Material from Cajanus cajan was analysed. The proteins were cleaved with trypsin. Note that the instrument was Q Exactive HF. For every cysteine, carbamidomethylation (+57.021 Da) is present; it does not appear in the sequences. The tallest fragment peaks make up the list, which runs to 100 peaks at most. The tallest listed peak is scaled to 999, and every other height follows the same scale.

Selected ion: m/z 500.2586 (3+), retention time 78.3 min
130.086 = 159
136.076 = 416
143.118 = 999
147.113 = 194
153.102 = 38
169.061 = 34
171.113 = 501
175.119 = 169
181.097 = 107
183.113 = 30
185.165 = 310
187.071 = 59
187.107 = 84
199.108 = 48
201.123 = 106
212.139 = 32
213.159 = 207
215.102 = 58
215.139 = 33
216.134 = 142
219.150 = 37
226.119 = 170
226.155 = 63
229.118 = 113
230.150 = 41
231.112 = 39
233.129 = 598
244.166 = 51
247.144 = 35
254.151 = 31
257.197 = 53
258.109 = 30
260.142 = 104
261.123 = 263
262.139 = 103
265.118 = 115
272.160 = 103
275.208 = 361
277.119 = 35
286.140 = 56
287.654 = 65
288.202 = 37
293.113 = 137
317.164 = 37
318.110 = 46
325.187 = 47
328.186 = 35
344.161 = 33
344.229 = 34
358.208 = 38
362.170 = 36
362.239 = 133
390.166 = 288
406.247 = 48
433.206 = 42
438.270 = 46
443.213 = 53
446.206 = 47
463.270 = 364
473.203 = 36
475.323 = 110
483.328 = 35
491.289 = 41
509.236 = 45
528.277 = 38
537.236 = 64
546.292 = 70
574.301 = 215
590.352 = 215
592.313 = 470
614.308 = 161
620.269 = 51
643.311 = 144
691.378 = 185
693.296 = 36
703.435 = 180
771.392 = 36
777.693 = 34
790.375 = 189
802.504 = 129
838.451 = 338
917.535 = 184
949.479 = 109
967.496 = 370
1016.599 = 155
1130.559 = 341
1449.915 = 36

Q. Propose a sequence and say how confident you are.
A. GLTPYEFVEGMKK
Estimated confidence: confident

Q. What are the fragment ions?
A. 130.09 = y1-NH3, 136.08 = Imm-Y, 143.12 = a2, 147.11 = y1, 153.10 = b2-H2O, 169.06 = int(EG-H2O), 171.11 = b2, 181.10 = int(TP-H2O), 187.07 = int(EG), 199.11 = int(TP), 201.12 = int(VE-CO), 215.14 = int(LT), 219.15 = int(FV-CO), 229.12 = int(VE), 233.13 = int(PY-CO), 244.17 = a3, 247.14 = int(FV), 254.15 = b3-H2O, 257.20 = y2-H2O, 260.14 = int(MK), 261.12 = int(PY), 265.12 = int(YE-CO), 272.16 = b3, 275.21 = y2, 277.12 = int(EF), 286.14 = int(VEG), 287.65 = y5-H2O++, 293.11 = int(YE), 317.16 = int(GMK), 318.11 = int(EGM), 344.16 = int(TPY-H2O), 362.17 = int(TPY), 390.17 = int(PYE), 406.25 = y3, 433.21 = int(FVEG), 446.21 = int(EGMK), 463.27 = y4, 537.24 = int(PYEF), 574.30 = y5-H2O, 592.31 = y5, 614.31 = y10++, 643.31 = b6-H2O, 691.38 = y6, 790.38 = b7-H2O, 838.45 = y7, 949.48 = y8-H2O, 967.50 = y8, 1130.56 = y9

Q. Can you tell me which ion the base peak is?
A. The peak at m/z 143.118 is assigned to a2, which represents the first 2 residues (GL), charge 1+, minus CO.